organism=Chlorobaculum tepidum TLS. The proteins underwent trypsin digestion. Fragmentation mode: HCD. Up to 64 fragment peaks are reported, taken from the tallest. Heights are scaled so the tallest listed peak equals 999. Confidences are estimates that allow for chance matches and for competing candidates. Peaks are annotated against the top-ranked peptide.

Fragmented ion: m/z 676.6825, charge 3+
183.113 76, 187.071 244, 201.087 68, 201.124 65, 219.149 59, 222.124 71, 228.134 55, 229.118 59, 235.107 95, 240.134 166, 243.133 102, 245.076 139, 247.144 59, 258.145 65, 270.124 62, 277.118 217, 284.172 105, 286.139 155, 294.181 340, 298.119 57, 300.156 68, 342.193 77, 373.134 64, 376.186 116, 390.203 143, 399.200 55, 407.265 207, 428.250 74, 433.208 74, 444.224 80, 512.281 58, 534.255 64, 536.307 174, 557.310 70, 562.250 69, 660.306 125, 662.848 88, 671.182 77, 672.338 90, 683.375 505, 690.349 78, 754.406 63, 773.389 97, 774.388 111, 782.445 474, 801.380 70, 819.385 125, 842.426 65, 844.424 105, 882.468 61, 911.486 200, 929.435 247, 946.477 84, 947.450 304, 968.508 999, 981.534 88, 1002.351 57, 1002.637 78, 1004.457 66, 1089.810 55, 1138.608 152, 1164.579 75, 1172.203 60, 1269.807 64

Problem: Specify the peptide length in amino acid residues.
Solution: 18 residues.

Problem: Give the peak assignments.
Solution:
294.181: y2+
407.265: y3+
536.307: y4+
683.375: y5+
342.193: y5++
782.445: y6+
911.486: y7+
968.508: y8+
1138.608: y10+
258.145: b2+
690.349: b6+
819.385: b7+
947.450: b9+
240.134: b2-H2O+
444.224: b4-H2O+
557.310: b5-H2O+
672.338: b6-H2O+
801.380: b7-H2O+
929.435: b9-H2O+
187.071: int. GE
201.087: int. EA
201.124: int. ID-CO
219.149: int. VF-CO
228.134: int. GLG
229.118: int. ID
243.133: int. EL
245.076: int. DE
247.144: int. VF
277.118: int. FE
286.139: int. GID
300.156: int. LGE
373.134: int. DEAG
376.186: int. EVF
390.203: int. FEL
433.208: int. FGID

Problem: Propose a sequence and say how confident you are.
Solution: EKFGIDEAGLGEVFELFK [0.99]

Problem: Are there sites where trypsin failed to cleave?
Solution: 1 (after K2).

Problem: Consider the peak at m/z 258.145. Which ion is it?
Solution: The peak at m/z 258.145 is b2+: the first 2 residues (EK), charge 1+.